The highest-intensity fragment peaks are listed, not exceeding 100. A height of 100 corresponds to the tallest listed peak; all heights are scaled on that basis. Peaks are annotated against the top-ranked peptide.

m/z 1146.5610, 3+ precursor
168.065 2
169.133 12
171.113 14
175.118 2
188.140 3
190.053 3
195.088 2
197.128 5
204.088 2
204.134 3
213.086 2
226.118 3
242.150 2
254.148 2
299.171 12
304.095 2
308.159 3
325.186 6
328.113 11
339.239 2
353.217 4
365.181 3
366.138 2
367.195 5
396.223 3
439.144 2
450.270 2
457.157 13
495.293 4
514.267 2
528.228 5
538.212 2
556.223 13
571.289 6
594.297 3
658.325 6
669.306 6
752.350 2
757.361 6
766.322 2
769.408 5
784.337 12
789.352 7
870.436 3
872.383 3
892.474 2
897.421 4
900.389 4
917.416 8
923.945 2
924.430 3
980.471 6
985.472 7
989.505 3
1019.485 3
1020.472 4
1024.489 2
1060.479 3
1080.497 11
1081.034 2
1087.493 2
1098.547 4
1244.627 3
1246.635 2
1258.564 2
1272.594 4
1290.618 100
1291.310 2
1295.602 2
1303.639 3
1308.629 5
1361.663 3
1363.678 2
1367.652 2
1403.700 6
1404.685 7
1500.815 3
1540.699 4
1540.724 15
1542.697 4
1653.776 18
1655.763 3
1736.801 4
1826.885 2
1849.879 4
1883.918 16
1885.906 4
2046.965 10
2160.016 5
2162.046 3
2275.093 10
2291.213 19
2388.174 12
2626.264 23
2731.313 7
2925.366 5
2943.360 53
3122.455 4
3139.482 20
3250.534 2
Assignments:
  169.133 int(PV-CO)
  171.113 b2
  197.128 int(PV)
  204.134 y2
  213.086 int(PD)
  226.118 int(QP)
  242.150 int(LQ)
  299.171 b3
  325.186 int(QPV)
  328.113 int(PDD)
  367.195 y3
  396.223 b4
  457.157 int(PDDE)
  495.293 b5
  514.267 y4
  556.223 int(PDDEV)
  571.289 y5
  658.325 y6
  669.306 int(PDDEVI)
  789.352 y7
  900.389 y8-NH3
  917.416 y8
  1080.497 y9
  1272.594 y11-H2O
  1290.618 y11
  1308.629 y23++
  1403.700 y12
  1826.885 y16
  1883.918 y17
  2046.965 y18
  2160.016 y19
  2275.093 y20
  2388.174 y21
  2731.313 y24
  2925.366 y26-H2O
  2943.360 y26
  3122.455 y28-NH3
  3139.482 y28
  3250.534 y29-NH3
Sequences that fit:
* GLQPVPDDEVIDLYGGTQHIPLYQMSGFYGK	99%
Mods: none
Elemental formula: C157H233N37O48S
Calculated monoisotopic mass: 3436.6649 Da
Matched intensity: 62%
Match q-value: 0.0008
Protein: 5'-nucleotidase domain containing 2 (Nt5dc2, A0A8C2QP27)
Protein positions: 180-210
Taxon: Cricetulus griseus
Neutral mass: 3436.661 Da
Residues whose order the peaks leave open: G1-L2, P6-D7, E9-V10, G16-H19, P21-L22, G30-K31

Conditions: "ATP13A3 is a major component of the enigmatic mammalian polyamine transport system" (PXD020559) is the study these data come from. Origin (species): Cricetulus griseus. Conditions of this sample: strain: CHO cells; material: cells; extract: membrane fraction. The proteins were cleaved with trypsin. Note that the instrument was Q Exactive HF. The software merged each recognised isotope cluster into one peak at charge 1.